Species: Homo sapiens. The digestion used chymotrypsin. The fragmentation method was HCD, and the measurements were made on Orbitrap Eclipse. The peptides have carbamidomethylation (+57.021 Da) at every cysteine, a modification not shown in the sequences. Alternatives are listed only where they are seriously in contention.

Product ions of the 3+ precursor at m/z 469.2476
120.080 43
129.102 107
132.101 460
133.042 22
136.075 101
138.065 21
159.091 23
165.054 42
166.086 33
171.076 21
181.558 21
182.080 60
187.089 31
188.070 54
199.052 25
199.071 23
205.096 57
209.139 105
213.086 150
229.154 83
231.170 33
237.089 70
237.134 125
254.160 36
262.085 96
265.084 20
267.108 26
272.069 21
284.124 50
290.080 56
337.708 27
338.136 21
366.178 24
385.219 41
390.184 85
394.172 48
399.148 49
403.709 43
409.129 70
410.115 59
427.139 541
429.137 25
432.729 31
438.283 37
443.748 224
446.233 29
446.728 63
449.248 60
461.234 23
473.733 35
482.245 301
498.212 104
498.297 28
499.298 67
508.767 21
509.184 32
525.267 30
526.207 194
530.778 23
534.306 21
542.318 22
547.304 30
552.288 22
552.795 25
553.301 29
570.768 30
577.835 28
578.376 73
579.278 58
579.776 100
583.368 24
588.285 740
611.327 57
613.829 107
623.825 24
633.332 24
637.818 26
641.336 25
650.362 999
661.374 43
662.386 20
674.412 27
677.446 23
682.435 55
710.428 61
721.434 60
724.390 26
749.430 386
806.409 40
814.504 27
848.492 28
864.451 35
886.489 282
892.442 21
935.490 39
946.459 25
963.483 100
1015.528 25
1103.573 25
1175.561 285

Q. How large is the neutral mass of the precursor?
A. 1404.721 Da [(m/z − 1.00728) × 3].

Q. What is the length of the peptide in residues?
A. Residues: 12.

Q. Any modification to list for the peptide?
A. None.

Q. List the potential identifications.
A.
* CEHVPRIAPDVL	very strong

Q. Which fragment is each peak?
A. 132.101 (y1), 133.042 (a1), 209.139 (internal-HV-CO), 213.086 (internal-PD), 231.170 (y2), 237.134 (internal-HV), 254.160 (internal-PR), 262.085 (a2), 267.108 (internal-EH), 272.069 (b2-H2O), 284.124 (internal-APD), 290.080 (b2), 366.178 (internal-EHV), 390.184 (b6^2), 399.148 (a3), 409.129 (b3-H2O), 427.139 (b3), 438.283 (internal-PRIA), 446.728 (b7^2), 473.733 (b8-NH3^2), 482.245 (b8^2), 498.212 (a4), 526.207 (b4), 579.278 (b10-H2O^2), 579.776 (b10-NH3^2), 588.285 (b10^2), 637.818 (b11^2), 650.362 (internal-PRIAPD), 864.451 (a7), 892.442 (b7), 935.490 (a8), 946.459 (b8-NH3), 963.483 (b8), 1175.561 (b10)

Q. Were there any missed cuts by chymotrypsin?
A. It has none.

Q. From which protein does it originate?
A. AP-3 complex subunit beta-2 (AP3B2, Q13367), residues 512 to 523.

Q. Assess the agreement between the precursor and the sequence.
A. m/z calculated: 469.2467. Resulting error: +1.8 ppm.